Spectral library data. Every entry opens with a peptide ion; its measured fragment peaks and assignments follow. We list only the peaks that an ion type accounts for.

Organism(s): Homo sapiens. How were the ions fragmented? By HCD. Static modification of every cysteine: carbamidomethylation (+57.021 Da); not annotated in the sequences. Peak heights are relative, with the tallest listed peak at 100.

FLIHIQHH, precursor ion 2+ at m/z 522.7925
110.07	100	Imm-H
120.08	49	Imm-F
156.08	94	y1
223.16	14	int IH-CO
233.17	61	a2
242.15	2	int IQ
251.15	34	int IH
261.16	35	b2
266.13	9	int QH
275.13	38	y2-H2O
293.14	11	y2
336.17	22	y5²⁺
364.24	12	int LIH
379.21	23	int HIQ
392.72	3	y6²⁺
403.19	11	y3-H2O
404.17	12	y3-NH3
421.20	8	y3
483.31	9	a4
492.29	6	int IHIQ
511.30	18	b4
516.27	15	y4-H2O
534.28	34	y4
596.39	3	a5
624.39	15	b5
671.34	27	y5
752.45	10	b6
784.42	11	y6
861.51	3	a7
889.50	7	b7
Probability: 0.99

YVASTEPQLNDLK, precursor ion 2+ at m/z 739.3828
129.10	3	y1-H2O
136.08	46	Imm-Y
235.14	100	a2
260.20	5	y2
263.14	52	b2
334.18	4	b3
568.28	8	int PQLND
827.46	80	y7
938.49	7	y8-H2O
956.50	9	y8
1057.53	16	y9
1144.58	29	y10
1215.62	59	y11
Probability: 0.99